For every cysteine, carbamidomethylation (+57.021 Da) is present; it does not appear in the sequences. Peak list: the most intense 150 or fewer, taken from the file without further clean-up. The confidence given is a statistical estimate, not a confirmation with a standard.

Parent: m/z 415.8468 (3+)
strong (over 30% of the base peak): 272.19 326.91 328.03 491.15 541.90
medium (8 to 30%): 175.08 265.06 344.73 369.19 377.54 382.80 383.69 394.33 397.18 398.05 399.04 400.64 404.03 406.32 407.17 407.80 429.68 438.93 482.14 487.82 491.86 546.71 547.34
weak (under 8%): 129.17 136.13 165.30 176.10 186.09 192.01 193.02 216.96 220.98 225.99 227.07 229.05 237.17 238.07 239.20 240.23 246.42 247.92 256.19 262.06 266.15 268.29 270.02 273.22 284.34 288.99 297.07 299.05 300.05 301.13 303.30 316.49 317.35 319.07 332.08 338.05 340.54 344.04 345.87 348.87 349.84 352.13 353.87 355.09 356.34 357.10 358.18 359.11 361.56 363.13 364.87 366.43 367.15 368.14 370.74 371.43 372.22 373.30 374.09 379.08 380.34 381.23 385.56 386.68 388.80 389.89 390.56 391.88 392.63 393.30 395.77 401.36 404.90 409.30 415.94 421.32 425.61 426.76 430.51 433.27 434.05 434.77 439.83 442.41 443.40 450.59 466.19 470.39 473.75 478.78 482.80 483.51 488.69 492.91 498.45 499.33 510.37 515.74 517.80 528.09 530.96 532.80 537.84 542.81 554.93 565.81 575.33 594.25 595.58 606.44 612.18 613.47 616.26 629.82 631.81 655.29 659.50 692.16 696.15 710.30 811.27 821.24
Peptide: YTEQERS(ph)PR, near certain, 98%
Modifications: phosphorylation on S7
Calculated mass: 1244.5187 Da
Backbone bonds with an ion: 5 of 8
Measured neutral mass: 1244.519 Da
Residues the ladder does not order: E3-R6
Annotation: y1 = 175.08, b2 = 265.06, y2 = 272.19, b6(2+) = 404.03, y3 or b7-H3PO4(2+) = 438.93, y7-H2O(2+) = 482.14, b7(2+) = 487.82, y7(2+) = 491.15, y8(2+) = 541.90

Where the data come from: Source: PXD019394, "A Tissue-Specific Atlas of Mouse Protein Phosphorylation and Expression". The sample derives from Mus musculus. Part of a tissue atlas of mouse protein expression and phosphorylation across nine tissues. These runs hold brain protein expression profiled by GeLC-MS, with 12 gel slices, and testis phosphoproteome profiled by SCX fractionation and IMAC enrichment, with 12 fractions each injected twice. Recorded for this sample: run type: fraction series; material: testis; extract: phosphopeptides, SCX-IMAC enrichment; fraction: 10. Protease: trypsin. Mass spectrometer LTQ Orbitrap, fragmentation CID. Fragments were measured at unit resolution, so match them within 0.5 m/z.